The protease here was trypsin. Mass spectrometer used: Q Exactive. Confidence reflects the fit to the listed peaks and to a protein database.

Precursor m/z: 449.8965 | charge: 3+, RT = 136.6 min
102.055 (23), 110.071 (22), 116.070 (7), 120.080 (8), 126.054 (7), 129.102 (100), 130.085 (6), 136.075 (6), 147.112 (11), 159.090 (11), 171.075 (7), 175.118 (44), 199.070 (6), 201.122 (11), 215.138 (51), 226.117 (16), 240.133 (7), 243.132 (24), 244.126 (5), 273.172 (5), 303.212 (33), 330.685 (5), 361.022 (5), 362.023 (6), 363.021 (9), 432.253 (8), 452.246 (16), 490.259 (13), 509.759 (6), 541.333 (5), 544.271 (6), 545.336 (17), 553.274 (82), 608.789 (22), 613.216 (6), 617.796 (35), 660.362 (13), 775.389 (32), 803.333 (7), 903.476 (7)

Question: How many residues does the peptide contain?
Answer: Residues: 11.

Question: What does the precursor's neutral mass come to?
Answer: By the relation M = (m/z − 1.00728) × 3, M is 1346.668 Da.

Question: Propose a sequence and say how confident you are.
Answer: LESDKDDLEKR
How sure: very strong
Runners-up: none

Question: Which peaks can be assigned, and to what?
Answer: 175.118 = y1; 303.212 = y2; 432.253 = y3; 545.336 = y4; 273.172 = y4++; 660.362 = y5; 330.685 = y5++; 775.389 = y6; 903.476 = y7; 452.246 = y7++; 509.759 = y8++; 553.274 = y9++; 617.796 = y10++; 243.132 = b2; 803.333 = b7; 544.271 = y9-H2O++; 608.789 = y10-H2O++; 215.138 = a2; 244.126 = int DK; 102.055 = imm. E

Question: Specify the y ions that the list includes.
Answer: y1, y2, y3, y4, y5, y6, y7, y8, y9 and y10.

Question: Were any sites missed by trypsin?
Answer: 2 missed: after K5 and K10.

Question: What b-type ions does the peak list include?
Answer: b2 and b7.

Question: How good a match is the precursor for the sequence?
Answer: Calc. m/z 449.8965, error -0.1 ppm.